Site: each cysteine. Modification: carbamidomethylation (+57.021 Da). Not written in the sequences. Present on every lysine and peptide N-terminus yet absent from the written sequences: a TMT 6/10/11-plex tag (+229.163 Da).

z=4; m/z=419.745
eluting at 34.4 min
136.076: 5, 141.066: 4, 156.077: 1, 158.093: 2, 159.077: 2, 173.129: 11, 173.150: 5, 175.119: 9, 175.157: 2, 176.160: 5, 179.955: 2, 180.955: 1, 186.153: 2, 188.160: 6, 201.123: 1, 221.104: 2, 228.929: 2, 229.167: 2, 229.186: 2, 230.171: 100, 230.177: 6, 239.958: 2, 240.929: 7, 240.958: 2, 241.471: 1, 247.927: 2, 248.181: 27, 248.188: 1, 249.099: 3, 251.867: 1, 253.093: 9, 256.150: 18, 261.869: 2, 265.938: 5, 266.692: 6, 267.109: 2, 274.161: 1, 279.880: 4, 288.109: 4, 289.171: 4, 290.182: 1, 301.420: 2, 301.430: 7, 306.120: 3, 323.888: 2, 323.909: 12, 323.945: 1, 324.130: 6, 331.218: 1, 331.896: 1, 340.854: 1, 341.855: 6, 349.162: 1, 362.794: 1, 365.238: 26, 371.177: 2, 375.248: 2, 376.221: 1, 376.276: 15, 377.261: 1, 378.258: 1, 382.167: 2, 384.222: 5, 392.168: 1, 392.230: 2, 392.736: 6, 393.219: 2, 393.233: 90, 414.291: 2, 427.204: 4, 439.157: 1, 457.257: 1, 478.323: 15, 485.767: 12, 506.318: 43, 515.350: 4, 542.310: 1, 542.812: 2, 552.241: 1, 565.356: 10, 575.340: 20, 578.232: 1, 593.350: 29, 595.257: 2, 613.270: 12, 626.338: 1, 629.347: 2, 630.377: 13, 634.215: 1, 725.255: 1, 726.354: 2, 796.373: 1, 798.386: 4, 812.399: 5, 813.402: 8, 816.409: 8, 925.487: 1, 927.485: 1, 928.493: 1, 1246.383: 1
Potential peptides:
#1 YLSLGEHDRK [0.99]
PTMs: only the fixed ones
Elemental formula: C69[13C]8H124N18[15N]2O21
Monoisotopic mass: 1674.9459 Da
Intensity explained: 64%
Cleavages seen: 8 of 9
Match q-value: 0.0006
Organism: Mus musculus
Labelled peaks:
| m/z | ion |
|---|---|
| 136.08 | imm(Y) |
| 173.13 | int. LS-CO |
| 201.12 | int. LS |
| 230.17 | intact tag |
| 249.10 | int. EH-H2O |
| 253.09 | int. HD |
| 266.69 | y2^2+ |
| 267.11 | int. EH |
| 306.12 | int. GEH-H2O |
| 324.13 | int. GEH |
| 365.24 | a1 |
| 376.28 | y1 |
| 384.22 | y4-NH3^2+ |
| 392.74 | y4^2+ |
| 393.23 | b1 |
| 439.16 | int. GEHD |
| 457.26 | y5^2+ |
| 478.32 | a2 |
| 485.77 | y6^2+ |
| 506.32 | b2 |
| 515.35 | y2-NH3 |
| 542.31 | y7^2+ |
| 542.81 | y7^2+ isotope |
| 565.36 | a3 |
| 575.34 | b3-H2O |
| 593.35 | b3 |
| 630.38 | y3-NH3 |

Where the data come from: Derived from Mus musculus. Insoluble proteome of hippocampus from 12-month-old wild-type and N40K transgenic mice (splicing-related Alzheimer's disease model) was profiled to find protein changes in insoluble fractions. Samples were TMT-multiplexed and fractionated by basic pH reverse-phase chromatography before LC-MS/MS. Experimental condition: run type: fraction series; material: hippocampus; time: 12 months of age; extract: RIPA-insoluble fraction (8 M urea, 2% SDS); tmt mix: wild type and N40K transgenic; fraction: 15. The peptides come from proteins digested with trypsin. The instrument in this experiment was Q Exactive HF; ions were fragmented by HCD.